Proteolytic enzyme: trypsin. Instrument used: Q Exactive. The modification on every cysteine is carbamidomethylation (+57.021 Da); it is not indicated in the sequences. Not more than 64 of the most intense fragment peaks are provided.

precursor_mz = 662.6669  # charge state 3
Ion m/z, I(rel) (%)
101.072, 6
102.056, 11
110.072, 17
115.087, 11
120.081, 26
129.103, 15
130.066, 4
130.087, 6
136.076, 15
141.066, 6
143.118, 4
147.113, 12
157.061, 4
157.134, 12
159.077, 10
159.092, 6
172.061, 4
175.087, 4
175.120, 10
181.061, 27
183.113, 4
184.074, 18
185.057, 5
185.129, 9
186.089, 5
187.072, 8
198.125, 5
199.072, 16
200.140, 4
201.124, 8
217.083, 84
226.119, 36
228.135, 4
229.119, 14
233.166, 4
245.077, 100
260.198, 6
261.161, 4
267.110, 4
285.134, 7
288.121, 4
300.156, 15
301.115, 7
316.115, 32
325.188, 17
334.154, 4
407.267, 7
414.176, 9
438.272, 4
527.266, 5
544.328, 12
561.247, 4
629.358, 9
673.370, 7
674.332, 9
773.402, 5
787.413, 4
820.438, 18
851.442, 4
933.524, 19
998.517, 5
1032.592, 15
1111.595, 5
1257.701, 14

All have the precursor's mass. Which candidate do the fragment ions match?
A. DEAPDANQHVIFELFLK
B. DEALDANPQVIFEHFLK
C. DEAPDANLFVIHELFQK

B

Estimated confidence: 99%
Fragment matches: 101.072: imm Q, 102.056: imm E, 110.072: imm H, 120.081: imm F, 129.103: y1-H2O, 130.087: y1-NH3, 147.113: y1, 157.134: int(AL-CO), 159.077: int(DA-CO), 185.129: int(AL), 186.089: int(AN), 187.072: int(DA), 198.125: int(PQ-CO), 200.140: int(QV-CO), 201.124: int(LD-CO), 217.083: a2, 226.119: int(PQ), 228.135: int(QV), 229.119: int(LD), 233.166: int(IF-CO), 245.077: b2, 260.198: y2, 261.161: int(IF), 267.110: int(EH), 285.134: int(HF), 288.121: a3, 300.156: int(ALD), 301.115: int(DAN), 316.115: b3, 325.188: int(PQV), 407.267: y3, 414.176: int(FEH), 438.272: int(PQVI), 527.266: int(IFEH), 544.328: y4, 561.247: int(FEHF), 629.358: y10++, 673.370: y5, 820.438: y6, 933.524: y7, 1032.592: y8, 1257.701: y10